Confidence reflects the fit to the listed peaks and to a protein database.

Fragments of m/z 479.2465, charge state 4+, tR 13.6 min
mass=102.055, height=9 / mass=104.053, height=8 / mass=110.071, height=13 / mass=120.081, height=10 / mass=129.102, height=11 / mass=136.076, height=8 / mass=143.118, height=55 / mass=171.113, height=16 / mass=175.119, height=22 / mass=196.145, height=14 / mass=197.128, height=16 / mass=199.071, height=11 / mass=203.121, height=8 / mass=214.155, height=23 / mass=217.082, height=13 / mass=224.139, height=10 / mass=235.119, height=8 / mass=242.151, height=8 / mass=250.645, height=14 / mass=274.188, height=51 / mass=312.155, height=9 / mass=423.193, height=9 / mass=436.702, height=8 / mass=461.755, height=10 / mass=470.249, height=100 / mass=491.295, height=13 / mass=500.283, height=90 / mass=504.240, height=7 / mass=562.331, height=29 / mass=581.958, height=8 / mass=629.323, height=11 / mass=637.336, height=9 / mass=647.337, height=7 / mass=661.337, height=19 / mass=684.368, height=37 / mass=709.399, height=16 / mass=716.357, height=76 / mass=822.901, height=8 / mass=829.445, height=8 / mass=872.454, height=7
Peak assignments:
  110.071 Imm-H
  120.081 Imm-F
  136.076 Imm-Y
  143.118 a2
  171.113 b2
  175.119 y1
  491.295 y4
  504.240 b14+++
  562.331 y5
  581.958 y15+++
  661.337 y11++
  709.399 y6
  822.901 y14++
Proposed peptide: AVVDAHPHTNYFASTKR
ID confidence: 0.99
Formula: C85H128N26O25
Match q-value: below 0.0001
Residues whose order the peaks leave open: A1-V2, D4-H6, P7-Y11, T15-K16

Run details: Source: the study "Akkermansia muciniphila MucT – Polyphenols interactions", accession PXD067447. The sample originates from Akkermansia muciniphila ATCC BAA-835. Sample details: strain: MucT (ATCC BAA-835); material: cells; medium: basal medium; treatment: vehicle control; time: 12 h. Enzyme: trypsin. Fragmentation by HCD; spectra measured on Orbitrap Exploris 480.